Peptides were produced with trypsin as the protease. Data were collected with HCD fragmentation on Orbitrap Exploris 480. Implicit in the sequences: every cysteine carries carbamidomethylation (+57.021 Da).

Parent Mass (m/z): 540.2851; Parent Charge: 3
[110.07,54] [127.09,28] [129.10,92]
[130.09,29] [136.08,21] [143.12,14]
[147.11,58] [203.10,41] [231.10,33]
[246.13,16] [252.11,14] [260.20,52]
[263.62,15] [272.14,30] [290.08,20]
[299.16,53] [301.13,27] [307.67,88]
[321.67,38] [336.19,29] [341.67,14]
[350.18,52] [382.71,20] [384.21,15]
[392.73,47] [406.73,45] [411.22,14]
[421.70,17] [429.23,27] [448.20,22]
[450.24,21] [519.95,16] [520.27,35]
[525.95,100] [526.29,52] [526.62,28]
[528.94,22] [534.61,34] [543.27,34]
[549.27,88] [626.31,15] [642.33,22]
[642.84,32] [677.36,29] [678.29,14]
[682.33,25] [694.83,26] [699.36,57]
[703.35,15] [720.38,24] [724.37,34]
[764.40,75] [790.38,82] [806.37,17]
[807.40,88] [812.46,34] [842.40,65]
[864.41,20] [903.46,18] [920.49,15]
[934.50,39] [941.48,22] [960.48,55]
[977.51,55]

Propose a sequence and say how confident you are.
KYHNVGLSK(+43.01)CEIK - 0.90

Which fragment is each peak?
147.11 → y1 +K
260.20 → y2 +I
549.27 → y4 +CE
720.38 → y5 +K(+43.01)
807.40 → y6 +S
920.49 → y7 +L
977.51 → y8 +G
429.23 → b3 +KYH
543.27 → b4 +N
272.14 → b4^2
642.33 → b5 +V
321.67 → b5^2
699.36 → b6 +G
350.18 → b6^2
812.46 → b7 +L
406.73 → b7^2
450.24 → b8^2 +S
129.10 → y1-H2O
130.09 → y1-NH3
703.35 → y5-NH3
790.38 → y6-NH3
903.46 → y7-NH3
960.48 → y8-NH3
411.22 → b3-H2O
263.62 → b4-NH3^2
682.33 → b6-NH3
341.67 → b6-NH3^2
534.61 → parent-NH3^3
252.11 → internal HN
290.08 → internal CE
301.13 → internal YH
110.07 → imm. H
136.08 → imm. Y

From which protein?
Heterogeneous nuclear ribonucleoprotein D0 (HNRNPD, Q14103), residues 243 to 255.